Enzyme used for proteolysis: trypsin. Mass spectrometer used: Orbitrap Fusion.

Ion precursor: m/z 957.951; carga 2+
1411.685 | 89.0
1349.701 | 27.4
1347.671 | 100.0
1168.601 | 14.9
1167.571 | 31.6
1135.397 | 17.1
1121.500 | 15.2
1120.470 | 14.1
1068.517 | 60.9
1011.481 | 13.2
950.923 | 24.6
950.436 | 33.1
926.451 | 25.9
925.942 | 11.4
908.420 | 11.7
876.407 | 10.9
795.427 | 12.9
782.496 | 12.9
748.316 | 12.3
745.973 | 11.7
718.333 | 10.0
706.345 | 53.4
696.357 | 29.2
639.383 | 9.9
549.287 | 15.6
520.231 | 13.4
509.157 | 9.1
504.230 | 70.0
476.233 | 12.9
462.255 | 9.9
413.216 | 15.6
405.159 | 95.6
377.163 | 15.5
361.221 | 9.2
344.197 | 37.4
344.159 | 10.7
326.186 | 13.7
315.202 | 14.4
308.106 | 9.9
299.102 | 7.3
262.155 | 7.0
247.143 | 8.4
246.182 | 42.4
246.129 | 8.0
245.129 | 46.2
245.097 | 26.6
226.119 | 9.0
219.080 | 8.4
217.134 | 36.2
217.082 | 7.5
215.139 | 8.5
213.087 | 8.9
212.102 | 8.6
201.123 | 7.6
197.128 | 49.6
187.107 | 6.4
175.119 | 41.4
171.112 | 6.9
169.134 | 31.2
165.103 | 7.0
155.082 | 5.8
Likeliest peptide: VPFC[Carbamidomethyl]PM[Oxidation]VGSEVFSSEVK (prob. 99%)
Formula: C85H131N19O27S2; Share of listed intensity explained: 67%; Cleavages seen: 12 of 16; Neutral mass: 1913.887 Da
Fragment matches: 169.13: a2 | 197.13: b2 | 217.08: SE internal | 217.13: PF-CO internal | 245.10: PM[Oxidation] internal | 245.13: PF internal | 246.18: y2 | 247.14: VF internal | 308.11: FC[Carbamidomethyl] internal | 326.19: b3-H2O | 344.20: b3 | 405.16: PFC[Carbamidomethyl] internal | 462.26: y4 | 476.23: a4 | 504.23: b4 | 549.29: y5 | 696.36: y6 | 706.35: y13²⁺ | 748.32: b6 | 795.43: y7 | 908.42: y16²⁺ | 1011.48: y9 | 1068.52: y10 | 1120.47: b10 | 1167.57: y11 | 1347.67: y13-CH4SO | 1411.69: y13